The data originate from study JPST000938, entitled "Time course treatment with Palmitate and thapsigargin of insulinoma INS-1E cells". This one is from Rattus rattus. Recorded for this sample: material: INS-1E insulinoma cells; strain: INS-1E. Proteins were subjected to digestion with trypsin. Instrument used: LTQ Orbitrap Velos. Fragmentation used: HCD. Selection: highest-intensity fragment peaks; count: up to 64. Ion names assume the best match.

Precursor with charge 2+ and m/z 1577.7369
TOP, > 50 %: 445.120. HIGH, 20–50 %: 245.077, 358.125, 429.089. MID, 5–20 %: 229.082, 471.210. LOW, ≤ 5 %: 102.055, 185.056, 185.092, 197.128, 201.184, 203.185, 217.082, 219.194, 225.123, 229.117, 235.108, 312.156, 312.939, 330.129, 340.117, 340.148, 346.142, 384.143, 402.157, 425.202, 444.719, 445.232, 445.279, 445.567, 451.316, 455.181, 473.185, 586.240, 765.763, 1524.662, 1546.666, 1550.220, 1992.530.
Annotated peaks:
102.055: imm(E)
229.082: b2
330.129: a3
340.117: b3-H2O
358.125: b3
451.316: y1
471.210: b4
473.185: int. DEID
586.240: b5
Top candidate: [Acetyl]-ADEIDFTTGDAGASSTYPM[Oxidation]QC[Carbamidomethyl]SALRK[iTRAQ8plex], tentative
Measured neutral mass: 3153.459 Da